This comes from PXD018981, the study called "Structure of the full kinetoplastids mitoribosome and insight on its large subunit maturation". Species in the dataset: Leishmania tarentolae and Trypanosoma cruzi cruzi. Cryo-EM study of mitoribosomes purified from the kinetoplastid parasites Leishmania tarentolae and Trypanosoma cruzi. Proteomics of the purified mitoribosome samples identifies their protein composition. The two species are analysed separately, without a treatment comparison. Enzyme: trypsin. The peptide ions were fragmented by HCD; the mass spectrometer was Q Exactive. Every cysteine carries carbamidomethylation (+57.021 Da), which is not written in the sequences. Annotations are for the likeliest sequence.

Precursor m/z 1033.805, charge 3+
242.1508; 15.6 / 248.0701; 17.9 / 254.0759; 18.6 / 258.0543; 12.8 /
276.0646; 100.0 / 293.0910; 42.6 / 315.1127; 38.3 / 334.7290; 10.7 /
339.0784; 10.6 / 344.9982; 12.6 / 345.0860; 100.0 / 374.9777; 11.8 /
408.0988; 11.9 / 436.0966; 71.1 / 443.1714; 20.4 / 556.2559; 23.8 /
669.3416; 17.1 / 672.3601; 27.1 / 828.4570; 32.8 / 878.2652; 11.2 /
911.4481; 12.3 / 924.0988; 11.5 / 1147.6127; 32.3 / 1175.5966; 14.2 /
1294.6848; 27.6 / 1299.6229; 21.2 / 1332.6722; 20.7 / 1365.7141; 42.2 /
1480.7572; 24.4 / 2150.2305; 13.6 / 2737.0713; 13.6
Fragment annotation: 672.36 -> y6 | 828.46 -> y7 | 1147.61 -> y10 | 1294.68 -> y11 | 1365.71 -> y12 | 1480.76 -> y13 | 1175.60 -> y22 2+ | 1332.67 -> y25 2+ | 276.06 -> b2 | 436.10 -> b3 | 878.27 -> b8 | 258.05 -> b2-H2O | 248.07 -> a2 | 408.10 -> a3 | 242.15 -> internal-LQ | 315.11 -> internal-CPG | 443.17 -> internal-PGCGA | 556.26 -> internal-PGCGAL
Call: DCCPGCGALLQNSSVDAFGYVRPGEIEK
Estimated probability: 90%
Mods: only the fixed ones
Formula: C130H203N37O45S3
Calculated monoisotopic mass: 3098.3896 Da
Organism: Leishmania tarentolae
Observed mass: 3098.393 Da
Order taken from the database: D1-C2, P4-C6, G7-A8, L9-V15, G19-V21, P23-K28